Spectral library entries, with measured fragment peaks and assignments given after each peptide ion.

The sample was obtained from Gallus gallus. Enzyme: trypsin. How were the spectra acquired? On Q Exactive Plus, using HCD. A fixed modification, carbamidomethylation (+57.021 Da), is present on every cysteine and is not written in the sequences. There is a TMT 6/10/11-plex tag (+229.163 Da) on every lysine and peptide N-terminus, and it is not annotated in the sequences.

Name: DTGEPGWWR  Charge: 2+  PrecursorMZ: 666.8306
110.071=0.25
112.087=0.08 immonium R-NH3
158.092=0.17 y1-NH3
159.091=0.95 immonium W
175.118=0.78 y1
199.107=0.08 internal EP-CO
227.101=0.12 internal EP
230.169=0.78 cleaved tag
248.180=0.13
273.211=0.11
327.143=0.12
341.159=0.16 internal PGW
343.252=0.10
344.170=0.26 y2-NH3
345.188=0.24
345.224=0.21
353.706=0.10
359.025=0.09
376.274=0.20
446.242=0.13 b2
447.311=0.10
480.311=0.22
503.267=0.18 b3
562.845=0.17
604.312=0.33 a4
632.307=0.97 b4
684.321=0.22 y5-NH3
701.349=1.00 y5
706.402=0.09
786.381=0.41 b6
800.308=0.10
819.485=0.10
887.411=0.12 y7
944.463=0.31 a7
972.461=0.26 b7
988.465=0.67 y8
1103.479=0.11
1158.513=0.10
1174.514=0.24
1175.521=0.66
ID confidence: confident

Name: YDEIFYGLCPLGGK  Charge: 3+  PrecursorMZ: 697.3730
116.016=0.04
120.080=0.30 immonium F
133.043=0.35 immonium C(cam)
136.075=0.53 immonium Y
143.117=0.07 internal GL-CO
169.096=0.04
171.112=0.05 internal GL
183.148=0.31 internal PL-CO
211.143=0.10 internal PL
221.090=0.05 internal YG
230.169=0.28 cleaved tag
283.142=0.06
350.729=0.15 y5^2
368.157=0.06 internal FYG
371.170=0.10
376.274=0.16 y1
430.744=0.09 y6^2
433.296=0.22 y2
449.230=0.04
489.312=0.05
490.316=1.00 y3
508.259=0.22 b2
603.400=0.37 y4
609.302=0.07 a3
637.301=0.40 b3
682.445=0.04
699.451=0.05
700.452=1.00 y5
722.386=0.07 a4
750.383=0.63 b4
860.484=0.14 y6
869.461=0.11 a5
879.439=0.04 b5-H2O
897.451=0.63 b5
1032.510=0.06
1060.513=0.20 b6
1117.535=0.59 b7
1119.526=0.04
1202.610=0.06
1230.623=0.12 b8
ID confidence: confident